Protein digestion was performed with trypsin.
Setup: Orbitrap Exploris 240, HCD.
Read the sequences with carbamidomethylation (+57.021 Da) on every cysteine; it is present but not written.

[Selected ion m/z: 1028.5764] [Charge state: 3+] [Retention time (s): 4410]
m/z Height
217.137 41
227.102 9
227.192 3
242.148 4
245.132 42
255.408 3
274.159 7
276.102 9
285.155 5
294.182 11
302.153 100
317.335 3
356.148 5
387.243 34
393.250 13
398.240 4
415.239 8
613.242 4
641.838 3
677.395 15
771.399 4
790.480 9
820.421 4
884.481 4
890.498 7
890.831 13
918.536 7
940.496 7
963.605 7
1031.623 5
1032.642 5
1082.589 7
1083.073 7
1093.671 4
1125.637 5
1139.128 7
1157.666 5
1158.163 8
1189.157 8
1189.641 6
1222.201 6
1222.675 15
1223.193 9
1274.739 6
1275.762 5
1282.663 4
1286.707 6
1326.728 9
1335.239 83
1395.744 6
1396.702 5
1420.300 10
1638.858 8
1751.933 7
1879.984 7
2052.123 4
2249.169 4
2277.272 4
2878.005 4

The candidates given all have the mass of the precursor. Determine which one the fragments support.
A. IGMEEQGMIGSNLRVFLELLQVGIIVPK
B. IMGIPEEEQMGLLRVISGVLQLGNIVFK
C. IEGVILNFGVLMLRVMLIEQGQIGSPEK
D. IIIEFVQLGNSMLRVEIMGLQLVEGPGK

B fits best. Matched b and y ions per candidate: 1 for A, 17 for B, 1 for C and 0 for D.

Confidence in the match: near certain
Explained peaks:
ion	m/z
y2	294.18
y3	393.25
y6	677.40
y7	790.48
y8	918.54
y9	1031.62
y12	1274.74
y18²⁺	963.61
y21²⁺	1157.67
y22²⁺	1222.20
y23²⁺	1286.71
y24²⁺	1335.24
y26²⁺	1420.30
b2	245.13
b3	302.15
b4	415.24
b26²⁺	1395.74
y24-NH3²⁺	1326.73
b17-NH3	1879.98
b17-NH3²⁺	940.50
a2	217.14
a3	274.16
a4	387.24
internal-PE	227.10
internal-LQ	242.15
internal-LGN	285.16
internal-PEE	356.15
internal-GVLQ	398.24
internal-PEEEQ	613.24
y21²⁺ M+1	1158.16